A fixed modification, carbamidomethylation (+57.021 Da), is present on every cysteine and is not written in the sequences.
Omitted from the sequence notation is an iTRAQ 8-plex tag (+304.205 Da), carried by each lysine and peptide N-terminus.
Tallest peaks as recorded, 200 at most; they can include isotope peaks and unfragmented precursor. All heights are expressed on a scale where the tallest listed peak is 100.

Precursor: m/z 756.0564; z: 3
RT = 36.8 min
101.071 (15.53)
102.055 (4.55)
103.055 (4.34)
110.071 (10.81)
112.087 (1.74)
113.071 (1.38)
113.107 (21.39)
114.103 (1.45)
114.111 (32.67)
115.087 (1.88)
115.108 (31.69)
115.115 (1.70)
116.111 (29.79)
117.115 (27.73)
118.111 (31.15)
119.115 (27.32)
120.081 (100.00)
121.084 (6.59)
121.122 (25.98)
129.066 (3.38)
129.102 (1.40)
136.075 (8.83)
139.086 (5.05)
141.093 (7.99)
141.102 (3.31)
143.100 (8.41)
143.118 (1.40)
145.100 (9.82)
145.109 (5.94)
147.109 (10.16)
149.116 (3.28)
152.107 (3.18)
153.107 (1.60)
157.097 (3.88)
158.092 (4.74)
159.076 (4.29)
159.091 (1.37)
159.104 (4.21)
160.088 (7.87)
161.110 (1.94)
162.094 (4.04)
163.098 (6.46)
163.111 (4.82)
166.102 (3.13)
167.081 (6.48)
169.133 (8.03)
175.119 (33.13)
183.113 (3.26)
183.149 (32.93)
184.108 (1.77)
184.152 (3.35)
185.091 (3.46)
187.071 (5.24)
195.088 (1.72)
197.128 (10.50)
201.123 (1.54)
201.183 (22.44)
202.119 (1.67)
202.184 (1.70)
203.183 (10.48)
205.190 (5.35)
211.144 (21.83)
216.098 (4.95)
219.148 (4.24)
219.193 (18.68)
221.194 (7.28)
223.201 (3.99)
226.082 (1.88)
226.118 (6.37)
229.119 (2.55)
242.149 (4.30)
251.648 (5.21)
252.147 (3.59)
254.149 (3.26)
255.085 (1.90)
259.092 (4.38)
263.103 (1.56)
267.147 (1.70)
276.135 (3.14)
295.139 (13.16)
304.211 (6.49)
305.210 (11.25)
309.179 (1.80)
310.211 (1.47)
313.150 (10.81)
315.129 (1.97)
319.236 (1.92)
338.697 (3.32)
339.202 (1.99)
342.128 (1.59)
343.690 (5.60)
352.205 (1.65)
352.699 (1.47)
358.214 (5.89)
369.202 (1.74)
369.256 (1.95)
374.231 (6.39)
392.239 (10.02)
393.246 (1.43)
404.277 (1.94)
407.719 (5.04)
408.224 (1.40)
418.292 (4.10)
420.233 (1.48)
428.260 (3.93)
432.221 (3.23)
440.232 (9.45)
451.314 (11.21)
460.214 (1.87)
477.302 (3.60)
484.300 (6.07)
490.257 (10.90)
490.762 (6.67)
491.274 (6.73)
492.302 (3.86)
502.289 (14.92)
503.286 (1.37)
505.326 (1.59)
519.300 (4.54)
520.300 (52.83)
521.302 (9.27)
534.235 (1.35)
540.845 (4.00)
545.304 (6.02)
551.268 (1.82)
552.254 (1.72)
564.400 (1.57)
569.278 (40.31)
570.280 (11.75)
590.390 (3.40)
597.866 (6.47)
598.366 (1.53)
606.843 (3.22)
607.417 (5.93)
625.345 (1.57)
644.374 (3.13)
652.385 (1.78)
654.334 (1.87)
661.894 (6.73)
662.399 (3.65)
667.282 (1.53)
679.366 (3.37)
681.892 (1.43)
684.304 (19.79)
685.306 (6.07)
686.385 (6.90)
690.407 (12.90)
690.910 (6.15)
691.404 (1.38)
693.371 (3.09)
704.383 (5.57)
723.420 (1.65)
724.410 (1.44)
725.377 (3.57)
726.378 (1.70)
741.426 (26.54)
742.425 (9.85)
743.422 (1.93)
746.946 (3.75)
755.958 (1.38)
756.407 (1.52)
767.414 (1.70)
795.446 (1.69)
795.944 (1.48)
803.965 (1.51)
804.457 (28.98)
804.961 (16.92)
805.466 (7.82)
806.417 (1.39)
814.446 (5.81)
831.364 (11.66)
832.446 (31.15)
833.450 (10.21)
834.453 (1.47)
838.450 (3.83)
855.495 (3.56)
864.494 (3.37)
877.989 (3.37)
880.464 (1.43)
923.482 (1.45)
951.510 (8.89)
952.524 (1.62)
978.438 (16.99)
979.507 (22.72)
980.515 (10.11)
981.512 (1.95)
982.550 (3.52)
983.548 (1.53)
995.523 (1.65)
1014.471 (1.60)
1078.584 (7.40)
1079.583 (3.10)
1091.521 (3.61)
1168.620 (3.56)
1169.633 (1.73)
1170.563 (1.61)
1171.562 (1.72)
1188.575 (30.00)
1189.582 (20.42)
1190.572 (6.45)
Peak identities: 175.119 (y1+) | 369.202 (y3+) | 440.232 (y4+) | 569.278 (y5+) | 684.304 (y6+) | 831.364 (y7+) | 978.438 (y8+) | 1091.521 (y9+) | 1188.575 (y10+) | 392.239 (b1+) | 520.300 (b2+) | 704.383 (b4+) | 832.446 (b5+) | 979.507 (b6+) | 1078.584 (b7+) | 158.092 (y1-NH3+) | 551.268 (y5-H2O+) | 552.254 (y5-NH3+) | 276.135 (y5-H2O++) | 667.282 (y6-NH3+) | 1170.563 (y10-H2O+) | 1171.562 (y10-NH3+) | 502.289 (b2-H2O+) | 686.385 (b4-H2O+) | 814.446 (b5-H2O+) | 492.302 (a2+) | 951.510 (a6+) | 295.139 (int. QPS-H2O) | 310.211 (int. VPI) | 313.150 (int. QPS) | 358.214 (int. PIF) | 408.224 (int. IFF) | 460.214 (int. PSQF) | 101.071 (immonium Q) | 102.055 (immonium E) | 110.071 (immonium H) | 112.087 (immonium R-NH3) | 305.210 (intact tag) | 113.107 (reporter) | 114.103 (reporter) | 114.111 (reporter) | 115.108 (reporter) | 115.115 (reporter) | 116.111 (reporter) | 117.115 (reporter) | 118.111 (reporter) | 119.115 (reporter) | 121.122 (reporter) | 393.246 (b1+ 13C) | 521.302 (b2+ 13C) | 570.280 (y5+ 13C) | 685.306 (y6+ 13C) | 833.450 (b5+ 13C) | 834.453 (b5+ 13C2) | 980.515 (b6+ 13C) | 981.512 (b6+ 13C2) | 1079.583 (b7+ 13C) | 1189.582 (y10+ 13C)
Matches:
  SQPSQFVPIFFDEAGHR (prob. 99%)
Modified residues: only the fixed ones; Calculated mass: 2265.1485 Da; Precursor error: -0.5 ppm; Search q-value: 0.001; Source protein: Transketolase (MAE_61820, B0JKF0); Taxon: Microcystis aeruginosa; Observed mass: 2265.147 Da; Order not shown by the fragments: P3-S4, G15-H16

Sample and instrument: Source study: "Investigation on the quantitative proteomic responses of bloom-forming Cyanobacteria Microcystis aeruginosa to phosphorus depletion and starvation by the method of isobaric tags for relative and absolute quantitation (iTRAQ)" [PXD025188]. Sample from Microcystis aeruginosa. The sample: strain: FACHB-905; material: cells; medium: BG-11 with varied phosphorus; time: 7 days; mixed conditions: phosphorus 5.4 mg/L (2 replicates), 0.054 mg/L (3 replicates), 0 mg/L (3 replicates); fraction: SCX fraction 10. The enzyme used for digestion was trypsin. Fragmentation by HCD; spectra measured on Q Exactive HF.